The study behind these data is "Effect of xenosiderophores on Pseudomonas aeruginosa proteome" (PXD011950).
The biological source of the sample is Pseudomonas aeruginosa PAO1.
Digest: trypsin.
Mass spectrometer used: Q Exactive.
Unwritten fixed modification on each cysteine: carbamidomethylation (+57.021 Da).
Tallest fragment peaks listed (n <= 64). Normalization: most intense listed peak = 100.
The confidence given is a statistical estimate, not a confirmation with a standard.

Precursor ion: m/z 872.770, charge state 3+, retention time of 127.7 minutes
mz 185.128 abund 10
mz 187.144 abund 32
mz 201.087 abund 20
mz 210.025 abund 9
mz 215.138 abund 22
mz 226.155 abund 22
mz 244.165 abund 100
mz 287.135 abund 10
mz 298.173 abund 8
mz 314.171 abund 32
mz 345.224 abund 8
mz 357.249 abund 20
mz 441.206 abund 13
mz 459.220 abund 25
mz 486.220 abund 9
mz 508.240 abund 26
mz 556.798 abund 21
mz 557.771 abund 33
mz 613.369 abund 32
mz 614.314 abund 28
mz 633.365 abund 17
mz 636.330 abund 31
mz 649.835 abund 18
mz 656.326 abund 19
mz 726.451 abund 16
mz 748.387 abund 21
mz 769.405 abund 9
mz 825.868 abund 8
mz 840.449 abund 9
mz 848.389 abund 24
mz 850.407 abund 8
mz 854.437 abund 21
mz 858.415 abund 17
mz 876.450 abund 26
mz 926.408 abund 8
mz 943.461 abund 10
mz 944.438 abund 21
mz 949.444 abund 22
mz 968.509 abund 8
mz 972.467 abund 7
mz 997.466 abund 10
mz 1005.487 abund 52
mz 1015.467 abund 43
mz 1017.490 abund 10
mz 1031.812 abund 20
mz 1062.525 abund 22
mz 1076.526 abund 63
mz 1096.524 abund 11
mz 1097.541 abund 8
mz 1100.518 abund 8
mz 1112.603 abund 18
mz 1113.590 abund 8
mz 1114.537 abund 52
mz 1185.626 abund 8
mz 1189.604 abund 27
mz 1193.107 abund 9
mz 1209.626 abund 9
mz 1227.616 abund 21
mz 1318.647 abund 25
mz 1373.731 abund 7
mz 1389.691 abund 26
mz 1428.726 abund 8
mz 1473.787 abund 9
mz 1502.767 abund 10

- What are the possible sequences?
  TATGQPSTAEAVLAELAEQDFELPK, probability 0.99

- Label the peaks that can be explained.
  {"244.165": "y2 +PK", "357.249": "y3 +L", "633.365": "y5 +FE", "748.387": "y6 +D", "876.450": "y7 +Q", "1005.487": "y8 +E", "1076.526": "y9 +A", "1189.604": "y10 +L", "1318.647": "y11 +E", "1389.691": "y12 +A", "1502.767": "y13 +L", "459.220": "b5", "944.438": "b10", "1015.467": "b11 +A", "1114.537": "b12 +V", "1227.616": "b13 +L", "226.155": "y2-H2O", "441.206": "b5-H2O", "926.408": "b10-H2O", "997.466": "b11-H2O", "1096.524": "b12-H2O", "185.128": "int(LA)", "201.087": "int(AE)", "287.135": "int(TGQ)", "314.171": "int(LAE)", "486.220": "int(PSTAE)"}

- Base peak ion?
  The m/z 244.165 peak is y2, meaning the last 2 residues (PK), charge 1+.

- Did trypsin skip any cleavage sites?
  Zero.

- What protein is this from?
  DNA polymerase I (polA, Q9HT80), residues 586 to 610.